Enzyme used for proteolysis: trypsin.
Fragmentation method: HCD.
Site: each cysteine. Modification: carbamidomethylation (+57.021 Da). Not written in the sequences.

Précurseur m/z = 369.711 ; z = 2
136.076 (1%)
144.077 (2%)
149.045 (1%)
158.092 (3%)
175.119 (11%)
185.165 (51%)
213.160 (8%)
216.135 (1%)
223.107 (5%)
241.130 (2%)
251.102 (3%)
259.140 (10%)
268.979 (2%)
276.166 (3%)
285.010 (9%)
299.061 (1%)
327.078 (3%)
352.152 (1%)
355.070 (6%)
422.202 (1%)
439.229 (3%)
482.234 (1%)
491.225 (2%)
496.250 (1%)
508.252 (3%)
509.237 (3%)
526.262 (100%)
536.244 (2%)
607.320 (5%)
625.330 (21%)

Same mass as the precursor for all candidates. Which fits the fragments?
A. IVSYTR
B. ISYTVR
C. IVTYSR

A, peptide IVSYTR. Series b and y, matched ions: 6 for A, 2 for B and 4 for C.

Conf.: secure
Annotated peaks: 136.076 = imm(Y); 158.092 = y1-17; 175.119 = y1; 185.165 = a2; 213.160 = b2; 223.107 = int SY-28; 251.102 = int SY; 259.140 = y2-17; 276.166 = y2; 352.152 = int SYT; 422.202 = y3-17; 439.229 = y3; 508.252 = y4-18; 509.237 = y4-17; 526.262 = y4; 607.320 = y5-18; 625.330 = y5